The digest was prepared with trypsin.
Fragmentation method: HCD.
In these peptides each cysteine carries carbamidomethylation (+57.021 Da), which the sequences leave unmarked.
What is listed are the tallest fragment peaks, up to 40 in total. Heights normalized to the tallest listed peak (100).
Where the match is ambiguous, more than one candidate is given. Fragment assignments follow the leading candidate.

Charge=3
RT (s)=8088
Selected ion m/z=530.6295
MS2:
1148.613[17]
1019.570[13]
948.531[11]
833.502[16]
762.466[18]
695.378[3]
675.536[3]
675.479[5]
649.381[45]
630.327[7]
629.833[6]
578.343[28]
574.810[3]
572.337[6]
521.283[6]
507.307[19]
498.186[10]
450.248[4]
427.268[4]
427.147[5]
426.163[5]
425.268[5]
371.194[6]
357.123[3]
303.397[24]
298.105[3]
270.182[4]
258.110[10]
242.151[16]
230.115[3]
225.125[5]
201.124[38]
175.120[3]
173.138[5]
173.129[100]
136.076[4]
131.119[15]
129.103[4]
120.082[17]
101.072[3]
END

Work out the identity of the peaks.
a_2 173.129, y_6 649.381, b_2 201.124, y_5 578.343, y_4 507.307, y_7 762.466, y_11 1148.613, F immonium 120.082, internal LQ 242.151, y_8 833.502, y_10 1019.570, y_9 948.531, internal QE 258.110, y_12-NH3²⁺ 630.327, internal LQE 371.194, y_12-H2O²⁺ 629.833, y_1-H2O 129.103, y_13²⁺ 695.378, internal QE-CO 230.115, y_11²⁺ 574.810, Q immonium 101.072

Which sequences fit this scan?
  SLLQEADALAAGFRK [firm]

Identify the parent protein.
Medium-chain acyl-CoA ligase ACSF2, mitochondrial (Acsf2, Q9VMR6), residues 79 to 93.

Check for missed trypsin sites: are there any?
1: after R14.

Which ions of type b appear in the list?
b2.